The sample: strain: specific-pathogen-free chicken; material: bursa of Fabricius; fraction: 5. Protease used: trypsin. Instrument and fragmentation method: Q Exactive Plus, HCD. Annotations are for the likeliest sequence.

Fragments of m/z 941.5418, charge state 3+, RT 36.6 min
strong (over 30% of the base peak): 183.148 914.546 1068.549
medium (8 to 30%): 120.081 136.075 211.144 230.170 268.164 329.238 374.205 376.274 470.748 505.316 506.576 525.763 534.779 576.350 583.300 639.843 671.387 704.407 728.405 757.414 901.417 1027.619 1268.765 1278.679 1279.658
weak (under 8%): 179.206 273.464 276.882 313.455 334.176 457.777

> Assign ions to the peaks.
y1 +K(tmt) at 376.274, y2 +E at 505.316, y3 +A at 576.350, y5 +GA at 704.407, y7 +PL at 914.546, y7^2 at 457.777, y8 +I at 1027.619, y11 +GAI at 1268.765, b1 +(tmt)-V at 329.238, b5 at 671.387, b6 +G at 728.405, b9 +PDQ at 1068.549, b11 +PI at 1278.679, int. PI-CO at 183.148, int. PI at 211.144, int. PLG at 268.164, int. YIG at 334.176, int. PIY at 374.205, imm Y at 136.075, tag ion at 230.170

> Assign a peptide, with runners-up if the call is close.
(tmt)-VLGGDGPDQPIYIGAIIPLGAAEK(tmt) [0.99]

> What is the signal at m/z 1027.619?
mz=1027.619; ion=y8; description=the last 8 residues (IPLGAAEK), charge 1+

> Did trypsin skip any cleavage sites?
No missed cleavages.

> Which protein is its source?
Membrane-associated guanylate kinase, WW and PDZ domain-containing protein 3 (MAGI3, A0A8V1A385), residues 742 to 765.

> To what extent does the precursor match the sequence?
The deviation from the calculated m/z of 941.5405 is +1.4 ppm.